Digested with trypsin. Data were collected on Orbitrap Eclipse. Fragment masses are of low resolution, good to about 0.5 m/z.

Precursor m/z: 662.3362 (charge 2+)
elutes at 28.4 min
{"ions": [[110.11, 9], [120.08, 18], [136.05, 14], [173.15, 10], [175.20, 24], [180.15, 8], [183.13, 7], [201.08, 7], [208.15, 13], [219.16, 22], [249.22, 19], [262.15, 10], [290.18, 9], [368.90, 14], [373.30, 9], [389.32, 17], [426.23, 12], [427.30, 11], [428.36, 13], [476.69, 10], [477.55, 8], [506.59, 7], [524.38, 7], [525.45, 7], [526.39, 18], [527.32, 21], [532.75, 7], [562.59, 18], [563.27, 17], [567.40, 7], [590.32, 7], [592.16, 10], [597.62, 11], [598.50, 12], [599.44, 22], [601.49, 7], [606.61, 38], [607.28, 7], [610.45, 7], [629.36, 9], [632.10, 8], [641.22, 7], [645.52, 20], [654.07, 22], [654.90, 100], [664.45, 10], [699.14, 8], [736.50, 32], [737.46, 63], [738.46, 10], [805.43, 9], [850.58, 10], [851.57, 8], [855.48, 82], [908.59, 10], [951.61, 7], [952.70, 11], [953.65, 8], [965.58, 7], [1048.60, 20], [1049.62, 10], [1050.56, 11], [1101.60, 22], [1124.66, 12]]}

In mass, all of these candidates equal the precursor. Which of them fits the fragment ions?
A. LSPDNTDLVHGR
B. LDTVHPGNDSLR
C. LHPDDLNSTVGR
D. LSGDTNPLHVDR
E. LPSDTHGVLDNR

D, that is, LSGDTNPLHVDR. The b and y ion matches total 5 for A, 1 for B, 3 for C, 13 for D and 1 for E.

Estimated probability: 0.99
Fragment assignments: y1 = 175.20; y2 = 290.18; y3 = 389.32; y4 = 526.39; y6 = 736.50; y6 2+ = 368.90; y7 = 850.58; y8 = 951.61; y10 2+ = 562.59; b2 = 201.08; b4 = 373.30; y9-H2O = 1048.60; b2-H2O = 183.13; a2 = 173.15; immonium H = 110.11; y9-H2O iso1 = 1049.62